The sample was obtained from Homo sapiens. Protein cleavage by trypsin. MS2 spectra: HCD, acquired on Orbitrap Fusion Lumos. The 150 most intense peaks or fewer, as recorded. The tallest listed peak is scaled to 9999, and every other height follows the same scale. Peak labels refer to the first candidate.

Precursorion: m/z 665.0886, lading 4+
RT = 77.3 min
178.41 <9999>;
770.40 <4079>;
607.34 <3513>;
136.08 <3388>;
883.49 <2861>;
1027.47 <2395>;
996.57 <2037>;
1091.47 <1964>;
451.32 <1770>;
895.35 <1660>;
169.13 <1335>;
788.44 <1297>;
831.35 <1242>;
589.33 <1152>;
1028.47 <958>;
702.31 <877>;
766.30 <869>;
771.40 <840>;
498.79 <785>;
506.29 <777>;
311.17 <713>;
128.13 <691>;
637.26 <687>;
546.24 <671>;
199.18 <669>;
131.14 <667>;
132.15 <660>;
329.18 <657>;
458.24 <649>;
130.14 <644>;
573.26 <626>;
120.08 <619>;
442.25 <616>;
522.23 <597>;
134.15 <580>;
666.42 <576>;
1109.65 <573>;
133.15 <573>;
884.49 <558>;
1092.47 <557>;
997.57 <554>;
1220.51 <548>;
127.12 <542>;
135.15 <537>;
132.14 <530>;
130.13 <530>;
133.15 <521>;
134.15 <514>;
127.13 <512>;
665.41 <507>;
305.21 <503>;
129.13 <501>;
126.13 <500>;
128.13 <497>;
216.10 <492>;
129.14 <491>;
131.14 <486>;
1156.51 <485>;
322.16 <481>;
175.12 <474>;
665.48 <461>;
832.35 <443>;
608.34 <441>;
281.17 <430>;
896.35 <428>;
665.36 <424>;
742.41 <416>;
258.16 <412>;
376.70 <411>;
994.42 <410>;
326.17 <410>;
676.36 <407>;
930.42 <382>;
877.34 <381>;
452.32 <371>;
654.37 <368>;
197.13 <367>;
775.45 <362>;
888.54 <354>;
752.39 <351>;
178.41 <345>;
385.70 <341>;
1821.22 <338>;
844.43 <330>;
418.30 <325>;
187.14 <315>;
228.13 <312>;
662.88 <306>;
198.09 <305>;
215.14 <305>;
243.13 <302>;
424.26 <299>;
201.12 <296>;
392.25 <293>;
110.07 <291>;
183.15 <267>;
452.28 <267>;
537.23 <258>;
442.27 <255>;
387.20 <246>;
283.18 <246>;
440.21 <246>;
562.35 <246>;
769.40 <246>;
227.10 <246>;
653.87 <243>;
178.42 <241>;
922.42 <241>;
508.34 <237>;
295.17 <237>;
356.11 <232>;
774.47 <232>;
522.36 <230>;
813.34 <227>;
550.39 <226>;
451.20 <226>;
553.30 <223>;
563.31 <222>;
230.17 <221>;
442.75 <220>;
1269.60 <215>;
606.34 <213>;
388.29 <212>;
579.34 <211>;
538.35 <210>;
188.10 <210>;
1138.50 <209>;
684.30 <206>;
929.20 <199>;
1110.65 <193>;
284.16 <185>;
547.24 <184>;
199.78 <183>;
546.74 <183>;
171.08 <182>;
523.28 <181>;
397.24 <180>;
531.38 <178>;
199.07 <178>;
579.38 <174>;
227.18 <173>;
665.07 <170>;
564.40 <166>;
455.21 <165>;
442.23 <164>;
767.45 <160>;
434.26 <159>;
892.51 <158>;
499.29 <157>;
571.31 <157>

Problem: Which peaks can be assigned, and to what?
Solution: 770.40 -> b4, 607.34 -> b3, 136.08 -> imm Y, 883.49 -> b5, 1027.47 -> y9-CH4SO, 996.57 -> b6, 1091.47 -> y9, 895.35 -> y7, 169.13 -> int PV-CO, 831.35 -> y7-CH4SO, 589.33 -> b3-H2O, 1028.47 -> y9-CH4SO+i, 702.31 -> y6-CH4SO, 766.30 -> y6, 771.40 -> b4+i, 506.29 -> b2, 311.17 -> int INT-H2O, 128.13 -> reporter, 637.26 -> y5, 546.24 -> y9^2, 199.18 -> int IL-CO, 131.14 -> reporter, 132.15 -> reporter, 329.18 -> int INT, 458.24 -> y4-CH4SO, 130.14 -> reporter, 573.26 -> y5-CH4SO, 522.23 -> y4, 134.15 -> reporter, 1109.65 -> b7, 133.15 -> reporter, 884.49 -> b5+i, 1092.47 -> y9+i, 997.57 -> b6+i, 1220.51 -> y10, 127.12 -> reporter, 135.15 -> reporter, 132.14 -> reporter, 130.13 -> reporter, 133.15 -> reporter, 134.15 -> reporter, 127.13 -> reporter, 305.21 -> cleaved tag, 129.13 -> reporter, 126.13 -> reporter, 128.13 -> reporter, 216.10 -> int NT, 129.14 -> reporter, 131.14 -> reporter, 1156.51 -> y10-CH4SO, 322.16 -> y2, 175.12 -> y1, 832.35 -> y7-CH4SO+i, 608.34 -> b3+i, 896.35 -> y7+i, 742.41 -> a4, 258.16 -> y2-CH4SO, 994.42 -> y8, 326.17 -> int EPV, 930.42 -> y8-CH4SO, 877.34 -> y7-H2O, 197.13 -> int PV, 752.39 -> b4-H2O, 187.14 -> int TL-CO, 228.13 -> int IN, 198.09 -> int NT-H2O, 215.14 -> int TL, 243.13 -> int LE, 392.25 -> b1, 537.23 -> y9-H2O^2, 442.27 -> int LINT, 387.20 -> y3-CH4SO, 227.10 -> int EP, 451.20 -> y3, 1269.60 -> y11-CH4SO, 579.34 -> a3, 188.10 -> int NT-CO, 1110.65 -> b7+i, 547.24 -> y9^2+2i, 546.74 -> y9^2+i, 227.18 -> int IL, 455.21 -> int EPVE

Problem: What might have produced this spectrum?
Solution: [TMTpro]-SNTYILINTLEPVEEDAEM[Oxidation]R
Chance of being right: 0.99
Close rivals: none close

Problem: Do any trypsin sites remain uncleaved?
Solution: None.